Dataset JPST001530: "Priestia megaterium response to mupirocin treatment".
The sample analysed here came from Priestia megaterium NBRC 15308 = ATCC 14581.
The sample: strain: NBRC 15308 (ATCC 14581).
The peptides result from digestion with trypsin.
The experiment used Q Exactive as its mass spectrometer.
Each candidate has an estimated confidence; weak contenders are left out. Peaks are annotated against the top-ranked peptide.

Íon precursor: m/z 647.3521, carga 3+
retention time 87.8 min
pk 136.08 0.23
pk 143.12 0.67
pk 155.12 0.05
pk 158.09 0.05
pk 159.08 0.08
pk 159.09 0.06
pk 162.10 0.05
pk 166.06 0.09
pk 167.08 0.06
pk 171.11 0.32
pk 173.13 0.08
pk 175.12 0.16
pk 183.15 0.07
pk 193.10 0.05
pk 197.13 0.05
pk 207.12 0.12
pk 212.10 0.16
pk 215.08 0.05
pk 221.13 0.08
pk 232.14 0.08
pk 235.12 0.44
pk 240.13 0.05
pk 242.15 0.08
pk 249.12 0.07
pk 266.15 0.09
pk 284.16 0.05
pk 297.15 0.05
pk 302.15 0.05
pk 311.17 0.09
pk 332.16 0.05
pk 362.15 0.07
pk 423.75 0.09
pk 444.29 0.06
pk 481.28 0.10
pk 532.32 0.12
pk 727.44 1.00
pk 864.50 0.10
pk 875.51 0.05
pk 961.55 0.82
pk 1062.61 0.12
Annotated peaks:
175.12,y1 +R
232.14,y2 +G
444.29,y4 +VL
727.44,y7 +PSV
864.50,y8 +H
961.55,y9 +P
481.28,y9²⁺
1062.61,y10 +T
171.11,b2 +GI
242.15,b3 +A
158.09,y1-NH3
423.75,y8-H2O²⁺
311.17,b4-H2O
143.12,a2
159.08,AS internal
207.12,PH-CO internal
221.13,TF-CO internal
235.12,PH internal
249.12,TF internal
266.15,PSV-H2O internal
284.16,PSV internal
302.15,AVM internal
332.16,VMT internal
Peptide call: GIASAVMTFTPHPSVVLGR
Certainty: 99%
Mods: none | Bond coverage: 9 of 18 | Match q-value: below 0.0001 | Protein match: Riboflavin biosynthesis protein (ribF, A0A0B6AXI2) | Location: 49-67